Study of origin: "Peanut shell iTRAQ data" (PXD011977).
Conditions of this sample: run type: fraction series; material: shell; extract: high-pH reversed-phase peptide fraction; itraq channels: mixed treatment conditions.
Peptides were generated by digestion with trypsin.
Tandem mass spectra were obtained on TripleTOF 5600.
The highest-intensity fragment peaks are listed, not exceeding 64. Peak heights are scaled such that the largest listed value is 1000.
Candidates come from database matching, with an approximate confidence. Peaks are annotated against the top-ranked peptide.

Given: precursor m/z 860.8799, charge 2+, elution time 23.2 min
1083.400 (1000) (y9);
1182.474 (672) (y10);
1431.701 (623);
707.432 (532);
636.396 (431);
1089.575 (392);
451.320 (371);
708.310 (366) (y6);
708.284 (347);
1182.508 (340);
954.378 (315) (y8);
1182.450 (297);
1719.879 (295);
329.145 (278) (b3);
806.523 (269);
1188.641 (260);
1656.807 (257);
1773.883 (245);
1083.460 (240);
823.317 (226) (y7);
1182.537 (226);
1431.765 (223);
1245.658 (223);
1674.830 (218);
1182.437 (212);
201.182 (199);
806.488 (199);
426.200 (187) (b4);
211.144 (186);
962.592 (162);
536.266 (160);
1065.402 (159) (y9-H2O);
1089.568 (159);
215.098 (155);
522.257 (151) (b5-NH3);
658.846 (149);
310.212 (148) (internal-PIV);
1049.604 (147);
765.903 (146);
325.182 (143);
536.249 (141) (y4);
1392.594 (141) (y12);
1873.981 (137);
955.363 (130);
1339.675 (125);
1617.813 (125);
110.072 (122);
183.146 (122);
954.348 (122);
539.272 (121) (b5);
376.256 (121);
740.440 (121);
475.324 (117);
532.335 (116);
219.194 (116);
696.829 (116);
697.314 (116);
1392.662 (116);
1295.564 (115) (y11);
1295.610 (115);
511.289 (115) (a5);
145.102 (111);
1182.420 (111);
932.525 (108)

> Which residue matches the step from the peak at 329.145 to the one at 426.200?
A residue mass of 97.053, that of proline (P), matches the observed gap of 97.055.

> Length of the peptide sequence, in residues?
Residue count: 15.

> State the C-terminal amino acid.
Arginine (R)

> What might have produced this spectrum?
- VDNPIVEMDGDEMTR	almost certain

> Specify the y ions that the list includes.
y4, y6, y7, y8, y9, y10, y11 and y12.

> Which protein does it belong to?
Isocitrate dehydrogenase [NADP] (Ahy_A07g036106, A0A445CF97), residues 8 to 22; it is shared, with other genes numbering 2.

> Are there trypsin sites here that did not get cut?
No site was missed.